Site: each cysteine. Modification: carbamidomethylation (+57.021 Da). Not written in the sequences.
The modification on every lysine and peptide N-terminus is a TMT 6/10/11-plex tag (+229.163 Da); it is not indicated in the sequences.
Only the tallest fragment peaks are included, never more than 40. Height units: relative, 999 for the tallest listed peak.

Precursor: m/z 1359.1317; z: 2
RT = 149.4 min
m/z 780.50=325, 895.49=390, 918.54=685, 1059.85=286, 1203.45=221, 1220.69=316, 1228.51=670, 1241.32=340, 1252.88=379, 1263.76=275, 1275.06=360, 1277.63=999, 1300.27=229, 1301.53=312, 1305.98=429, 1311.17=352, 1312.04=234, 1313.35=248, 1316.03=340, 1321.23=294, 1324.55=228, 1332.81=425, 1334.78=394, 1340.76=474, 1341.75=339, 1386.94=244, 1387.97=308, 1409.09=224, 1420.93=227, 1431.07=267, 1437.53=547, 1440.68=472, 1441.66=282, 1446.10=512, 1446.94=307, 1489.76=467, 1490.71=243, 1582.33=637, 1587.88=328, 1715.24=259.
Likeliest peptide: QCFDDFADLVPFDSWEPLMR
Reliability: 0.90
Formula: C121[13C]4H178N27[15N]O36S2; Cleavages seen: 5 of 19; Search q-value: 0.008; From protein: Tumor necrosis factor receptor superfamily member 10B (TNFRSF10B, O14763); Species: Homo sapiens; Observed mass: 2716.249 Da; Residues whose order the peaks leave open: Q1-D4, F6-D8, L9-V10, P11-D13, S14-R20
Assigned peaks:
m/z 780.50=325 "b4", 895.49=390 "b5", 918.54=685 "y7", 1059.85=286 "?", 1203.45=221 "?", 1220.69=316 "?", 1228.51=670 "b8", 1241.32=340 "?", 1252.88=379 "?", 1263.76=275 "?", 1275.06=360 "?", 1277.63=999 "y10", 1300.27=229 "?", 1301.53=312 "?", 1305.98=429 "?", 1311.17=352 "?", 1312.04=234 "?", 1313.35=248 "?", 1316.03=340 "?", 1321.23=294 "?", 1324.55=228 "b9-NH3", 1332.81=425 "?", 1334.78=394 "?", 1340.76=474 "?", 1341.75=339 "?", 1386.94=244 "?", 1387.97=308 "?", 1409.09=224 "?", 1420.93=227 "?", 1431.07=267 "?", 1437.53=547 "?", 1440.68=472 "b10", 1441.66=282 "b10 isotope", 1446.10=512 "?", 1446.94=307 "?", 1489.76=467 "y12", 1490.71=243 "y12 isotope", 1582.33=637 "?", 1587.88=328 "?", 1715.24=259 "?".

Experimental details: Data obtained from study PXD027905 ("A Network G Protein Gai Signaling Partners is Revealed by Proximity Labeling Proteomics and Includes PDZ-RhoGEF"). Taxon: Homo sapiens. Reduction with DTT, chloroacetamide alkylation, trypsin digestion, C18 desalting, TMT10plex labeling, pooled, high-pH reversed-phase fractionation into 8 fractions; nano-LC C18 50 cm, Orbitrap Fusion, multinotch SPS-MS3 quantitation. Proteolysis was carried out with trypsin. The instrument was Orbitrap Fusion, and the fragmentation method was CID. Fragment masses are of low resolution, good to about 0.5 m/z.